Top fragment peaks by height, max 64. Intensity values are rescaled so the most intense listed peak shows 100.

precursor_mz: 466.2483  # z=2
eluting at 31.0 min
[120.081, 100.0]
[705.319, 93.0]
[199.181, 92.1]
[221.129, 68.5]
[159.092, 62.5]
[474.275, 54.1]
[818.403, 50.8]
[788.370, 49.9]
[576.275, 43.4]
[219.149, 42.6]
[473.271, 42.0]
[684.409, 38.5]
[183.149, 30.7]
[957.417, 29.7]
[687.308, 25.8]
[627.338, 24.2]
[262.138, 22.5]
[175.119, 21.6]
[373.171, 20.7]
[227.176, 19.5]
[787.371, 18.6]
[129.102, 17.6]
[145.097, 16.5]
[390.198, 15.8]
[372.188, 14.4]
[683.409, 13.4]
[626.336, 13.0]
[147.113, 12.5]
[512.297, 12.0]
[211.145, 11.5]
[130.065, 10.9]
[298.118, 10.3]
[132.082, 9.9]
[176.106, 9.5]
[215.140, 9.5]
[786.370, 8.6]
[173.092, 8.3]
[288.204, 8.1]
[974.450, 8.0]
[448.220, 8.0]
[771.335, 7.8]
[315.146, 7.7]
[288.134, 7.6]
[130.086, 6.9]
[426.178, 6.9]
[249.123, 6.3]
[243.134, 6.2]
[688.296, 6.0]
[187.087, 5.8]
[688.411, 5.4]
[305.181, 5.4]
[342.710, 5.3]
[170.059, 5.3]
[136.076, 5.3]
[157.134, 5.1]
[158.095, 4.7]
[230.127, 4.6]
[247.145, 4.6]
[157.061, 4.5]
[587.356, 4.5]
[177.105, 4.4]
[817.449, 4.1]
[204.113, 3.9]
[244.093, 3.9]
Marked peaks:
mz,ion
147.113,y1
262.138,y2
390.198,y3
576.275,y4
705.319,y5
818.403,y6
227.176,b2
129.102,y1-H2O
130.086,y1-NH3
372.188,y3-H2O
373.171,y3-NH3
687.308,y5-H2O
688.296,y5-NH3
199.181,a2
159.092,Imm-W
Possible peptides:
- LLEWQDK (confidence 0.99)
Chemical formula: C43H66N10O13; Error: +1.0 ppm; Neutral mass: 930.482 Da; Order taken from the database: none

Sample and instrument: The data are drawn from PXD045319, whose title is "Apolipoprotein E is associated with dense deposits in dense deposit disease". The sample comes from Homo sapiens. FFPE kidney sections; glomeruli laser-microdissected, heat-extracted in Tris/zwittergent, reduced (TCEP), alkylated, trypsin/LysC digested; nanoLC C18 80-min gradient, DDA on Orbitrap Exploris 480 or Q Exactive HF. The sample: material: laser-microdissected glomeruli (FFPE kidney biopsy). Proteins were cut into peptides with trypsin.